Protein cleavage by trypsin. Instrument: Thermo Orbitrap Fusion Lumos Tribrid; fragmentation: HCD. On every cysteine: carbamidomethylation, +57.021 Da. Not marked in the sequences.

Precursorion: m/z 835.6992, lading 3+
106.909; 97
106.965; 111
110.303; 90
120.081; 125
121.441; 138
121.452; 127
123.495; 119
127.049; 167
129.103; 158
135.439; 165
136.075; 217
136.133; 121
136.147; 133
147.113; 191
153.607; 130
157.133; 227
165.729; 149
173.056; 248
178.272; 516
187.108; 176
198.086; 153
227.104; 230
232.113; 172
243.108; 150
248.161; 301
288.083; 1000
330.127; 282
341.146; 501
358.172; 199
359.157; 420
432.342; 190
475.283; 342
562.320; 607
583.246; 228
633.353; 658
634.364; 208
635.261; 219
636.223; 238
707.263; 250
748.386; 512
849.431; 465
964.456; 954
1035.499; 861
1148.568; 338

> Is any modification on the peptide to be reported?
Modifications to report: none.

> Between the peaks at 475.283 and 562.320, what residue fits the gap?
Gap: 87.037 | Match: serine (S) | Residue mass: 87.032

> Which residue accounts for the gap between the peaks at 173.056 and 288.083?
For a gap of 115.027, the match is aspartate (D), with residue mass 115.027.

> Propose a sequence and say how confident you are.
GDDVDDPENQNSALADTDASGGLTK
P(correct): 0.99
Competing matches: none

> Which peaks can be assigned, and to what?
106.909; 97 [n/a]
106.965; 111 [n/a]
110.303; 90 [n/a]
120.081; 125 [n/a]
121.441; 138 [n/a]
121.452; 127 [n/a]
123.495; 119 [n/a]
127.049; 167 [n/a]
129.103; 158 [y1-H2O]
135.439; 165 [n/a]
136.075; 217 [n/a]
136.133; 121 [n/a]
136.147; 133 [n/a]
147.113; 191 [y1]
153.607; 130 [n/a]
157.133; 227 [n/a]
165.729; 149 [n/a]
173.056; 248 [b2]
178.272; 516 [n/a]
187.108; 176 [n/a]
198.086; 153 [n/a]
227.104; 230 [internal-PE]
232.113; 172 [n/a]
243.108; 150 [internal-NQ]
248.161; 301 [y2]
288.083; 1000 [b3]
330.127; 282 [internal-DDV]
341.146; 501 [internal-PEN]
358.172; 199 [n/a]
359.157; 420 [n/a]
432.342; 190 [n/a]
475.283; 342 [y5]
562.320; 607 [y6]
583.246; 228 [internal-PENQN]
633.353; 658 [y7]
634.364; 208 [n/a]
635.261; 219 [n/a]
636.223; 238 [n/a]
707.263; 250 [n/a]
748.386; 512 [y8]
849.431; 465 [y9]
964.456; 954 [y10]
1035.499; 861 [y11]
1148.568; 338 [y12]